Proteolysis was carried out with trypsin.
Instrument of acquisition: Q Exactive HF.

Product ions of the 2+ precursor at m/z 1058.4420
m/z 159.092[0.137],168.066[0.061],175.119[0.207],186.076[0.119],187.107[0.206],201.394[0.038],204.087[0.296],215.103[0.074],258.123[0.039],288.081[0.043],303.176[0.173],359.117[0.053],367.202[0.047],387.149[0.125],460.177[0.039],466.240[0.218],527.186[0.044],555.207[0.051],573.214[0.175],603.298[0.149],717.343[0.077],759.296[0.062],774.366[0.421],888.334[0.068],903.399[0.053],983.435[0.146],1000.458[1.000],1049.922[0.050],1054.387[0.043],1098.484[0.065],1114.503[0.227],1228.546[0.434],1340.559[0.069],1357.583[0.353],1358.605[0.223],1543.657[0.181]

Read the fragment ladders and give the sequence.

A precursor at m/z 1058.4420 with charge 2+ means a neutral mass of 2114.869 Da.

y series from the C-terminal end, starting value H2O + H+ (19.018):
y1 175.119: +156.101 = R
y2 303.176: +128.057 = Q
y3 466.240: +163.064 = Y
y4 603.298: +137.058 = H
y5 717.343: +114.045 = N
y6 774.366: +57.023 = G
y7 903.399: +129.033 = E
y8 1000.458: +97.059 = P
y9 1114.503: +114.045 = N
y10 1228.546: +114.043 = N
y11 1357.583: +129.037 = E
y12 1543.657: +186.074 = W
The whole peptide (MH+) lies 572.22 above the last y ion, matching residues not identified by this step

b fragments, read from the N-terminus, starting with one proton (1.007):
b2 215.103: +214.096 = a gap consistent with D + V
b4 387.149: +172.046 = a gap consistent with D + G
b(n) 573.214: +186.065 = a gap consistent with W, or A + D, or E + G
b(n) 759.296: +186.082 = W
b(n) 888.334: +129.038 = E

From these steps alone: {214.096}{172.046}{186.065}WENNPEGNHYQR.

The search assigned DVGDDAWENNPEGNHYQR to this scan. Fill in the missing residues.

The gap of 214.096 is DV, calculated 214.095.
The gap of 172.046 is GD, calculated 172.048.
The gap of 186.065 is DA, calculated 186.064.
The whole peptide comes to 2114.868 Da, against 2114.869 measured.

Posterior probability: 0.99
Fragment matches:
  175.119 y1
  303.176 y2
  466.240 y3
  603.298 y4
  717.343 y5
  774.366 y6
  903.399 y7
  1000.458 y8
  1114.503 y9
  1228.546 y10
  1357.583 y11
  1543.657 y12
  215.103 b2
  387.149 b4
  573.214 b6
  759.296 b7
  888.334 b8
  983.435 y8-NH3
  1340.559 y11-NH3
  555.207 b6-H2O
  187.107 a2
  1049.922 prec-NH3++
  258.123 AW internal
  288.081 GDD internal
  359.117 GDDA internal
  159.092 W immonium